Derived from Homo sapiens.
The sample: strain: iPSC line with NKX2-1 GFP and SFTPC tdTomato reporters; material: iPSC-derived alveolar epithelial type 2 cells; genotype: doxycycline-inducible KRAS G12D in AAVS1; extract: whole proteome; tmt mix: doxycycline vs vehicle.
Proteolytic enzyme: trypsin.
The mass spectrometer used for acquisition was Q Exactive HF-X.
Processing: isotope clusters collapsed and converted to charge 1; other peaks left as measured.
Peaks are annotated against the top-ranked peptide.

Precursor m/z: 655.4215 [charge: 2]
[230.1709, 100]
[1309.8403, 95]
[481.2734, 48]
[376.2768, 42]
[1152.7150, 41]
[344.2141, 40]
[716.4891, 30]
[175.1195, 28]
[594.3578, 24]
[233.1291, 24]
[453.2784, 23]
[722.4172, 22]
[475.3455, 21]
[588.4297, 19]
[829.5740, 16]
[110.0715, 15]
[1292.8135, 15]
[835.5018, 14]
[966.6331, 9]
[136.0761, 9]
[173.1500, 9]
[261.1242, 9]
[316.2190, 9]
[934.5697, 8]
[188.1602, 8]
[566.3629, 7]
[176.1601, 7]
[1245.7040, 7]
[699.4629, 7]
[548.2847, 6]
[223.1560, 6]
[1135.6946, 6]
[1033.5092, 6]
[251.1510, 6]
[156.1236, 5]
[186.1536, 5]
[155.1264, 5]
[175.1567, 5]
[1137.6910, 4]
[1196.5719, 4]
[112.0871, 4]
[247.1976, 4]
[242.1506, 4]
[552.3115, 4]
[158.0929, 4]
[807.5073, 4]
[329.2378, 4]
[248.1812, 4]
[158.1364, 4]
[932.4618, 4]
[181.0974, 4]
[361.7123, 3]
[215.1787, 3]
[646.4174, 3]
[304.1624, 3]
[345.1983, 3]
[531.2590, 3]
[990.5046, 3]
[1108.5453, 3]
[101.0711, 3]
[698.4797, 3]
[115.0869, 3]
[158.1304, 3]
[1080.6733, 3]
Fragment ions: 376.2768 [y1], 475.3455 [y2], 588.4297 [y3], 716.4891 [y4], 829.5740 [y5], 966.6331 [y6], 344.2141 [b1], 481.2734 [b2], 594.3578 [b3], 722.4172 [b4], 361.7123 [b4 2+], 835.5018 [b5], 934.5697 [b6], 698.4797 [y4-H2O], 699.4629 [y4-NH3], 316.2190 [a1], 453.2784 [a2], 566.3629 [a3], 807.5073 [a5], 646.4174 [p-H2O 2+], 1309.8403 [p], 223.1560 [internal HI-CO], 242.1506 [internal IQ], 251.1510 [internal HI], 101.0711 [Q immonium], 110.0715 [H immonium], 230.1709 [intact tag]
Best hit: [+229.1629]-NHIQLVK[+229.1629] (confidence 0.99)
PTMs: a TMT 6/10/11-plex tag on the N-terminus and a TMT 6/10/11-plex tag on K7; Theoretical neutral mass: 1308.8284 Da; Precursor error: +0.1 ppm; Share of listed intensity explained: 69%; Backbone bonds with an ion: 6 of 6; Protein: Diablo IAP-binding mitochondrial protein (DIABLO, Q9NR28); Location: 185-191; Protein's organism: Homo sapiens; Precursor neutral mass: 1308.828 Da